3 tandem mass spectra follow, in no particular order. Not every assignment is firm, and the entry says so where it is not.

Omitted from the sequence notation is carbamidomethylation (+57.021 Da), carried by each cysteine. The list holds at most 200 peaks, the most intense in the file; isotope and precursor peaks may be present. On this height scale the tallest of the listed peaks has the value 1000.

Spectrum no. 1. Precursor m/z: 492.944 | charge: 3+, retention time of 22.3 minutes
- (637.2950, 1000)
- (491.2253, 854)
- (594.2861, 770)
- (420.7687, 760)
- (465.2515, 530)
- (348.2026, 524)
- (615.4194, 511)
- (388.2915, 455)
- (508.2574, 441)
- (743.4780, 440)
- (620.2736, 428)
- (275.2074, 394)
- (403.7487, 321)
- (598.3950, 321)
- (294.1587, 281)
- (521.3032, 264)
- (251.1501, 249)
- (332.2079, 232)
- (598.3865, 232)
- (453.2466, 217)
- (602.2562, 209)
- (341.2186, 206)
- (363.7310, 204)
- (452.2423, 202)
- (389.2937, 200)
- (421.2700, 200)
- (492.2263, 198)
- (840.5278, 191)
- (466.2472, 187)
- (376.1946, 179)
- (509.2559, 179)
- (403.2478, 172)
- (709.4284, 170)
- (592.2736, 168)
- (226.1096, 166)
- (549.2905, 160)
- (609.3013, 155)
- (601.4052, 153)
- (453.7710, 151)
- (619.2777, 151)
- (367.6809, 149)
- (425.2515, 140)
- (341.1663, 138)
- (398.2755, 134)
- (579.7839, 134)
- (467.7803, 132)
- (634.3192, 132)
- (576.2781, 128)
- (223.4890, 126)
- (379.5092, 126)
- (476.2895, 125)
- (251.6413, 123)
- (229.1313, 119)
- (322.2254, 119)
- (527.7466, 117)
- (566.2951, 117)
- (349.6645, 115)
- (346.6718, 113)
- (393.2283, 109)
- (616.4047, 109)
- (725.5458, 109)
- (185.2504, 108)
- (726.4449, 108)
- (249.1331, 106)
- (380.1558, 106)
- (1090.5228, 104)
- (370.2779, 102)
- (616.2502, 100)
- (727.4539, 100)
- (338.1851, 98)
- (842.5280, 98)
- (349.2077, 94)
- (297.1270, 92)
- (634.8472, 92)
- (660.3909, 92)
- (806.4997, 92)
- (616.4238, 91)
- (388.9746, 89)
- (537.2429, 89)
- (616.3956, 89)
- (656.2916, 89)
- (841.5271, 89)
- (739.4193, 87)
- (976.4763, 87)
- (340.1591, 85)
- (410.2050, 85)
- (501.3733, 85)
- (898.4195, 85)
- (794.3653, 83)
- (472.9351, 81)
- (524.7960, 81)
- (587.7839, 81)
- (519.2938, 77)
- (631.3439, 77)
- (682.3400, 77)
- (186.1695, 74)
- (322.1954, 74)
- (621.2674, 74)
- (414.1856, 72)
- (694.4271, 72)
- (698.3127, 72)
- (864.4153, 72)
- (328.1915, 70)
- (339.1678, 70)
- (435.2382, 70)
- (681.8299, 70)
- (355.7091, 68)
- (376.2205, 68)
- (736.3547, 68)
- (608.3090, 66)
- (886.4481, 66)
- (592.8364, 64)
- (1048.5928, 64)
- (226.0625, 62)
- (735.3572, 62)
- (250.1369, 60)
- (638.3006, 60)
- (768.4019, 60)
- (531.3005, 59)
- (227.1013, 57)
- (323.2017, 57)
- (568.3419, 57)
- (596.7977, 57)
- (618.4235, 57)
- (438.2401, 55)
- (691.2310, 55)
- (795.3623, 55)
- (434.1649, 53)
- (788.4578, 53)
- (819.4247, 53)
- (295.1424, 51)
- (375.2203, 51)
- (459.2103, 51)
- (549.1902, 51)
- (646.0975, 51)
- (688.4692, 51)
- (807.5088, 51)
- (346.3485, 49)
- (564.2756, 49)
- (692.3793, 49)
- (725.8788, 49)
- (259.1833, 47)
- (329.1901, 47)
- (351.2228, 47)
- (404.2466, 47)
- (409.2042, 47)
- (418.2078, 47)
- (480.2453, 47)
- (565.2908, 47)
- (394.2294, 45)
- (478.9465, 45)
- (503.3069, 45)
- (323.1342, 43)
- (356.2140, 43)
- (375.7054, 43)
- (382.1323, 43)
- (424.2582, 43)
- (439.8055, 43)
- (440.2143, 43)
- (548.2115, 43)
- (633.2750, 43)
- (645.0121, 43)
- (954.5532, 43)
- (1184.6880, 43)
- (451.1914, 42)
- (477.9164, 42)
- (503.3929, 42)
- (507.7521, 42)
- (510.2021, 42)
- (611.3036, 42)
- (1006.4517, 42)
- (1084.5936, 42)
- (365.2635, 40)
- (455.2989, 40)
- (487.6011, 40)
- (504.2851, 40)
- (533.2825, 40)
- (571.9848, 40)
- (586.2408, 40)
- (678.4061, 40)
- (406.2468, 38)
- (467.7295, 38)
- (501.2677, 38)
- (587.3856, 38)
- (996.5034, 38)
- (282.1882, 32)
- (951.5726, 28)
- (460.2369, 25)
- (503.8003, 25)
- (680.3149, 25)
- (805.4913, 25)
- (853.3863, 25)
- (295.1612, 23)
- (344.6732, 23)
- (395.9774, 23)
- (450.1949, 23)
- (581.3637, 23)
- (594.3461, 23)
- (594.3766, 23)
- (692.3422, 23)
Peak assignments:
mz,ion
637.2950,b5
420.7687,y7++
615.4194,y5
388.2915,y3
508.2574,b4
743.4780,y6
275.2074,y2
598.3950,y5-NH3
294.1587,b2
453.2466,int. PQNL
341.2186,int. NLI
363.7310,y6-NH3++
389.2937,y3 isotope
421.2700,y7++ isotope
840.5278,y7
509.2559,b4 isotope
609.3013,a5
619.2777,b5-H2O
367.6809,b6++
476.2895,y8-H2O++
393.2283,b3
726.4449,y6-NH3
727.4539,y6-NH3 isotope
841.5271,y7 isotope
340.1591,int. PQN
501.3733,y4
694.4271,int. PQNLIK
638.3006,b5 isotope
375.2203,b3-H2O
394.2294,b3 isotope
1084.5936,y9
951.5726,y8-H2O
295.1612,b2 isotope
Candidate: [Carbamyl]-HLVDEPQNLIKK (confidence 50%)

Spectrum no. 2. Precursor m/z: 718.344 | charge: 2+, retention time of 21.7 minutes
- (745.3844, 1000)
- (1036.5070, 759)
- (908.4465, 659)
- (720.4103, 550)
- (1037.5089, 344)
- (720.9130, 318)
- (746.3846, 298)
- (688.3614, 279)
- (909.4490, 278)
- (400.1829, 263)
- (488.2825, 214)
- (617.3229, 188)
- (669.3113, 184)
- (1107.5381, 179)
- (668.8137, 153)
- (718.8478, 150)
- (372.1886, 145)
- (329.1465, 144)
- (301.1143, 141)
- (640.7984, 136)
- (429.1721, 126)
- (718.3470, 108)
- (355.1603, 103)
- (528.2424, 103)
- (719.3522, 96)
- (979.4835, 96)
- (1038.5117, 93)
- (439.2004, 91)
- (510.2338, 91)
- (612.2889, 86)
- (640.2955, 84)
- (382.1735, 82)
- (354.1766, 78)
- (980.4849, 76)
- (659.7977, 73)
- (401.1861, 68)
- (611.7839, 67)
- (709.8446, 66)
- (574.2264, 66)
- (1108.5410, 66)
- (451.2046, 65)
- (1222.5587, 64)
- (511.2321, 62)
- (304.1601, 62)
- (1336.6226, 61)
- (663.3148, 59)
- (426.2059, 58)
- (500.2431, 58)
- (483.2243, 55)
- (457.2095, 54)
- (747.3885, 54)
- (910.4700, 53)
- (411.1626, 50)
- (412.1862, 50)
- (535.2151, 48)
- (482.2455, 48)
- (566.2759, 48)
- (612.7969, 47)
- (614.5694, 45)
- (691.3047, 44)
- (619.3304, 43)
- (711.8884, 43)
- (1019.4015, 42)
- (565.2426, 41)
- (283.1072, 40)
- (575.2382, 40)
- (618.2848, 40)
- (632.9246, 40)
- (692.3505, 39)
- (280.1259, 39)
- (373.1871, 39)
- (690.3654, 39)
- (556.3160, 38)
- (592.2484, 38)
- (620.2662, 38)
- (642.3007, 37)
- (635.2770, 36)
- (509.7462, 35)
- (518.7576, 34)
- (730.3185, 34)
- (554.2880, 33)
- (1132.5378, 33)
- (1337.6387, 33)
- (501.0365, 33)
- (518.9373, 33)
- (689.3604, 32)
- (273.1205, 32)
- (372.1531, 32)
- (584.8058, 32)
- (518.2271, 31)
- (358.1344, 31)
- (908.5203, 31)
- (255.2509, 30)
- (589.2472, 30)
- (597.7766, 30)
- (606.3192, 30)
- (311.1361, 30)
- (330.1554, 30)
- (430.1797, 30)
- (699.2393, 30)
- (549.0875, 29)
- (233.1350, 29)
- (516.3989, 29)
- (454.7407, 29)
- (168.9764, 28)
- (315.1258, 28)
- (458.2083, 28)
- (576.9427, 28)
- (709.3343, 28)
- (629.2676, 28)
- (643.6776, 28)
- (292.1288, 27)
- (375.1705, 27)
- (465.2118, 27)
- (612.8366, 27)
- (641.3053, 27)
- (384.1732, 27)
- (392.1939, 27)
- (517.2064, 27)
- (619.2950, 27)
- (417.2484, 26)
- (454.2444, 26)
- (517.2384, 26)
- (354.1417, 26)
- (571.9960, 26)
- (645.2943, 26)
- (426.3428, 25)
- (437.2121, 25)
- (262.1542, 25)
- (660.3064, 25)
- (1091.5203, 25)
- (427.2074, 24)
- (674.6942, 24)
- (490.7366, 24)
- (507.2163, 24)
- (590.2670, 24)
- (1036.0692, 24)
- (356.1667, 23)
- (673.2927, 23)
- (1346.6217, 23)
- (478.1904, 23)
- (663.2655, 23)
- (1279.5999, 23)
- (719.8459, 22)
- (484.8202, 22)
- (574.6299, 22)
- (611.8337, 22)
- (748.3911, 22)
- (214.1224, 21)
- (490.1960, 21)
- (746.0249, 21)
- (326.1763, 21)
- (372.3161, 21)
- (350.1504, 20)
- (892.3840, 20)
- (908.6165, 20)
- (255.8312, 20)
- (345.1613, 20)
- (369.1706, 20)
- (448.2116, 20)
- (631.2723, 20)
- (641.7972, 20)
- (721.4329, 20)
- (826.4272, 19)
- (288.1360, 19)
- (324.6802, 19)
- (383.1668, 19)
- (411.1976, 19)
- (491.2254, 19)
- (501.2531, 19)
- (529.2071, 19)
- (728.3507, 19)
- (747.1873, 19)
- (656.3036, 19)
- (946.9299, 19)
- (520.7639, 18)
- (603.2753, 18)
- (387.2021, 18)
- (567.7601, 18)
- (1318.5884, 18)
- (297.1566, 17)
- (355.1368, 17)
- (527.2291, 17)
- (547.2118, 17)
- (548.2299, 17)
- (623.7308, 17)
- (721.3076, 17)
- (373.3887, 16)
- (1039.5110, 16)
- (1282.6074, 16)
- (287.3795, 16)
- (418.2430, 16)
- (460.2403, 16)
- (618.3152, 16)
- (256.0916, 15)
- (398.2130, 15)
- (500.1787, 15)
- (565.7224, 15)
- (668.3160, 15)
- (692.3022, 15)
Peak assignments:
mz,ion
745.3844,y7
1036.5070,y10
908.4465,y8
1037.5089,y10 isotope
746.3846,y7 isotope
688.3614,y6
909.4490,y8 isotope
400.1829,b5
488.2825,y4
617.3229,y5
669.3113,y14++ isotope
1107.5381,y11
668.8137,y14++
718.8478,precursor++ isotope
372.1886,a5
329.1465,b4
301.1143,int. GGN[Deamidated]A
718.3470,precursor++
528.2424,b7
719.3522,precursor++ 2nd isotope
979.4835,y9
1038.5117,y10 2nd isotope
439.2004,b6-H2O
510.2338,b7-H2O
612.2889,y12++ isotope
640.2955,y13++
382.1735,b5-H2O
980.4849,y9 isotope
659.7977,y14-H2O++
401.1861,b5 isotope
611.7839,y12++
1108.5410,y11 isotope
1222.5587,y12
511.2321,b7-H2O isotope
304.1601,y2
1336.6226,y14
500.2431,a7
457.2095,b6
747.3885,y7 2nd isotope
691.3047,b8
509.7462,y10-H2O++
518.7576,y10++
730.3185,b9-H2O
1132.5378,b13
689.3604,y6 isotope
311.1361,b4-H2O
458.2083,b6 isotope
709.3343,precursor-H2O++
292.1288,int. GAY
417.2484,y3
673.2927,b8-H2O
1279.5999,y13
748.3911,y7 3rd isotope
214.1224,b3
728.3507,y7-NH3
603.2753,y12-NH3++
1318.5884,y14-H2O
1039.5110,y10 3rd isotope
692.3022,b8 isotope
Candidate: VGGN[Deamidated]AGAYGAEALER (confidence 99%)

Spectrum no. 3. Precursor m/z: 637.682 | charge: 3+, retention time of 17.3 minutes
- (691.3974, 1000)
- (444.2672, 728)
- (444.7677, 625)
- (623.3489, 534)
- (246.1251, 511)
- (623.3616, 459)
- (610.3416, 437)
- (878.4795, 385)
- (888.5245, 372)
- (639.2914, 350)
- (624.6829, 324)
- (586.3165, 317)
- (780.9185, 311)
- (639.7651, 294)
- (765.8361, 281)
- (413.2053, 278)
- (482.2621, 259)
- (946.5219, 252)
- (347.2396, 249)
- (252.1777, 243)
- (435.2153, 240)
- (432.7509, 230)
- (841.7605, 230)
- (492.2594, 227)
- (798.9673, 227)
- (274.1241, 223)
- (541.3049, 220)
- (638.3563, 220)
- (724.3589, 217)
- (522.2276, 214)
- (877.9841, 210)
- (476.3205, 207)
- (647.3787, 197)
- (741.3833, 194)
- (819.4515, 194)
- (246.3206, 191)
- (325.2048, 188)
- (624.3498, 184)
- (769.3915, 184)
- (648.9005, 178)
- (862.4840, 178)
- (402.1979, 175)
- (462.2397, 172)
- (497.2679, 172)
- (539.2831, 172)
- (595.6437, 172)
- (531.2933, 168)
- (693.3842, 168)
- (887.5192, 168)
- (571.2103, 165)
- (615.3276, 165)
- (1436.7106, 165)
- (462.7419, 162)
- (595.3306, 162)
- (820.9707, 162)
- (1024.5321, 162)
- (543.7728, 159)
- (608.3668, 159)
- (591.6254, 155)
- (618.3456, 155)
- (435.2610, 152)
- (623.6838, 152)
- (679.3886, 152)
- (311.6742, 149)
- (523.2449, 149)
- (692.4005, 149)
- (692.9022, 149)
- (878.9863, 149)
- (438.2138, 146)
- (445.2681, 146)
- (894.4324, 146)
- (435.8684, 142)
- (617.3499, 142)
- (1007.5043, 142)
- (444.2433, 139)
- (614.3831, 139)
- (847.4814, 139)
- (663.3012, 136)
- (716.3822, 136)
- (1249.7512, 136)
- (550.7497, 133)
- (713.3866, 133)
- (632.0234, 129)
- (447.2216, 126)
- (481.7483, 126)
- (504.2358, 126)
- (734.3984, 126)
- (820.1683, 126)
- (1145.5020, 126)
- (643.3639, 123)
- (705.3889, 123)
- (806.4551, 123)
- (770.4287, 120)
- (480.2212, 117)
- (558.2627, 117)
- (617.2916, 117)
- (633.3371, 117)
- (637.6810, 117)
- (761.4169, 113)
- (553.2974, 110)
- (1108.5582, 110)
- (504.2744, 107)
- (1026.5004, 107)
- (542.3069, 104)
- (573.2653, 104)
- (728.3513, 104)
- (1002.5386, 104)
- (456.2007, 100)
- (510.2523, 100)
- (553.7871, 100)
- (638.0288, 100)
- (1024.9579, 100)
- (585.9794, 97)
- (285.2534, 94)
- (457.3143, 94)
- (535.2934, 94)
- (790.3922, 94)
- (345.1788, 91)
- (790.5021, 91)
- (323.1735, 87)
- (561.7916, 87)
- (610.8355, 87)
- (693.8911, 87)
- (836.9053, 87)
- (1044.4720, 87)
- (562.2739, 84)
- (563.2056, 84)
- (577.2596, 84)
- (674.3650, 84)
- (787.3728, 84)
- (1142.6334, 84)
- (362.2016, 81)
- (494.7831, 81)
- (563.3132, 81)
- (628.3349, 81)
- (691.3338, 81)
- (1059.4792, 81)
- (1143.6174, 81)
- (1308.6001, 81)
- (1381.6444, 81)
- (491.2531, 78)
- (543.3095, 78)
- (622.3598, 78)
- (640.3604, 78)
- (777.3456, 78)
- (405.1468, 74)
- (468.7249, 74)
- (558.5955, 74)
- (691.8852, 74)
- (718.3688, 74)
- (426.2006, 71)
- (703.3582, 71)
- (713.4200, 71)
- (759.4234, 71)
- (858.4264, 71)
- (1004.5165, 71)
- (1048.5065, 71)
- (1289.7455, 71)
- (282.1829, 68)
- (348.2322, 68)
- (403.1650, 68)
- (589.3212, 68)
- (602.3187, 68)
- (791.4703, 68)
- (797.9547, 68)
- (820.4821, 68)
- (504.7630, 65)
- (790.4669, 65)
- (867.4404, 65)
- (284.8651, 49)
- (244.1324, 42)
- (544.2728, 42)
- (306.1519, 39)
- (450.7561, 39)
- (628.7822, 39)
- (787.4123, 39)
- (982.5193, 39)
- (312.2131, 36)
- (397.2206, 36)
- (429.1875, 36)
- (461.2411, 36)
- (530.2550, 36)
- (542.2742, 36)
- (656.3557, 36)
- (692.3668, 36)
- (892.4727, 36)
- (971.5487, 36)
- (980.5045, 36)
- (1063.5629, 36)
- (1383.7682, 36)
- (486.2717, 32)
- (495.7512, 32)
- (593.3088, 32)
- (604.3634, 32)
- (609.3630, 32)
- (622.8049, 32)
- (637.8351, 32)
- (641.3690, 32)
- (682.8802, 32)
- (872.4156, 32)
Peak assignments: none
Candidate: unassigned

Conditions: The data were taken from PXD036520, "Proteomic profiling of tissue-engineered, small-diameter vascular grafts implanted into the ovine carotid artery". The sample was taken from Ovis aries. The protease here was trypsin. Instrument of acquisition: timsTOF Pro.